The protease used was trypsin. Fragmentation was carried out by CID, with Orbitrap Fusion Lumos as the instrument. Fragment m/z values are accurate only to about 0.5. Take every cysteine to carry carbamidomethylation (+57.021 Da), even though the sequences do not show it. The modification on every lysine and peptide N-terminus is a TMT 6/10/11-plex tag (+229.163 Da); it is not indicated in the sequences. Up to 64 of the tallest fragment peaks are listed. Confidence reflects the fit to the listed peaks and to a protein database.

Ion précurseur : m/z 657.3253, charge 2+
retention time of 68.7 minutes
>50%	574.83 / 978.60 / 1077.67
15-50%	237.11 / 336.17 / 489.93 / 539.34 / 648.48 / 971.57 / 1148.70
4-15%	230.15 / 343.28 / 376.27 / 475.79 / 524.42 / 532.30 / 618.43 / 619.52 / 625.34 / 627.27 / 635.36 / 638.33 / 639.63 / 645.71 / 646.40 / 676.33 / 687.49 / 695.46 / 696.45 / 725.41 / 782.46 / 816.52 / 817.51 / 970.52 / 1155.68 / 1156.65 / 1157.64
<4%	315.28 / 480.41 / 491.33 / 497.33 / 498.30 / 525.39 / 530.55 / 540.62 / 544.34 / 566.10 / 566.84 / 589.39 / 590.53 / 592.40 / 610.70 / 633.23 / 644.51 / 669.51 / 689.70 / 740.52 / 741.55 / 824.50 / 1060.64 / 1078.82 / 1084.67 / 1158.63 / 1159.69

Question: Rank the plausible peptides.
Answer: YMNSGPVVAM(ox)
Est. probability: 99%

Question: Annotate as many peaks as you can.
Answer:
237.11 y2
336.17 y3
524.42 b2
532.30 y5
589.39 y6
638.33 b3
648.48 p-H2O++
676.33 y7
725.41 b4
782.46 b5
978.60 b7
1060.64 b8-NH3
1077.67 b8
1078.82 b8 iso1
1148.70 b9

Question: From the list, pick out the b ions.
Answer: b2, b3, b4, b5, b7, b8 and b9.

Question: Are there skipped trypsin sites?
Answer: None.

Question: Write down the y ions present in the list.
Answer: y2, y3, y5, y6 and y7.

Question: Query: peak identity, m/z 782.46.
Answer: The m/z 782.46 peak is b5, meaning the first 5 residues (YMNSG), charge 1+.